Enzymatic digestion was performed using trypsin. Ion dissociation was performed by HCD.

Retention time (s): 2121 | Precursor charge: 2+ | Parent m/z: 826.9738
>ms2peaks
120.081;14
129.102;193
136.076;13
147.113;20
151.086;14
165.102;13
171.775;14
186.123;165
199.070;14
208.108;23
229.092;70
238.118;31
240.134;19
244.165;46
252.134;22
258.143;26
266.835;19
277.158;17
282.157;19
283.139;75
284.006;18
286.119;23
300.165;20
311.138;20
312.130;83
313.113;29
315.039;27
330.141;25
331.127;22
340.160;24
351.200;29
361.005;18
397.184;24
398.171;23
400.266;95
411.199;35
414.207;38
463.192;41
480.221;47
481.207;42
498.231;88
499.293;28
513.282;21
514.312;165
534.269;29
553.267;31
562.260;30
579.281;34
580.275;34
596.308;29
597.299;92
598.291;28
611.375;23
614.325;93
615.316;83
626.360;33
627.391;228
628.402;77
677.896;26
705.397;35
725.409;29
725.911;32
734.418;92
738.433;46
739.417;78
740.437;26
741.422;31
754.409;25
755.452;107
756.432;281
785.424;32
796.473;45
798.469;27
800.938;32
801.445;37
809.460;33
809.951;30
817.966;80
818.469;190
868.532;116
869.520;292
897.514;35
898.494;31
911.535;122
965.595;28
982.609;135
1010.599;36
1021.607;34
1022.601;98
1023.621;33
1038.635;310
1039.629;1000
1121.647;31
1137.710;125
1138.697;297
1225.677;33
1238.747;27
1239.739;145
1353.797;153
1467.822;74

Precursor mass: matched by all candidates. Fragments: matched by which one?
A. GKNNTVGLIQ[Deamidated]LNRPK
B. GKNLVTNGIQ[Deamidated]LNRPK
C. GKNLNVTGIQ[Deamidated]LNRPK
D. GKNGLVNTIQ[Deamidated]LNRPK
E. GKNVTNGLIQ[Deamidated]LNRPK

(A)

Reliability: highly likely
Competing matches: GKNNTVGLIQLN[Deamidated]RPK [less likely]
Peaks accounted for for the leading candidate:
| m/z | ion |
|---|---|
| 147.113 | y1 |
| 244.165 | y2 |
| 400.266 | y3 |
| 514.312 | y4 |
| 627.391 | y5 |
| 756.432 | y6 |
| 869.520 | y7 |
| 982.609 | y8 |
| 1039.629 | y9 |
| 1138.697 | y10 |
| 1239.739 | y11 |
| 1353.797 | y12 |
| 1467.822 | y13 |
| 734.418 | y13(2+) |
| 798.469 | y14(2+) |
| 186.123 | b2 |
| 300.165 | b3 |
| 414.207 | b4 |
| 614.325 | b6 |
| 897.514 | b9 |
| 705.397 | b13(2+) |
| 129.102 | y1-H2O |
| 739.417 | y6-NH3 |
| 965.595 | y8-NH3 |
| 1022.601 | y9-NH3 |
| 611.375 | y11-H2O(2+) |
| 725.409 | y13-H2O(2+) |
| 725.911 | y13-NH3(2+) |
| 282.157 | b3-H2O |
| 283.139 | b3-NH3 |
| 397.184 | b4-NH3 |
| 498.231 | b5-NH3 |
| 596.308 | b6-H2O |
| 597.299 | b6-NH3 |
| 1121.647 | b11-H2O |
| 817.966 | precursor-H2O(2+) |
| 818.469 | precursor-NH3(2+) |
| 229.092 | internal NN |
| 240.134 | internal TVG-H2O |
| 258.143 | internal TVG |
| 312.130 | internal NNT-H2O |
| 330.141 | internal NNT |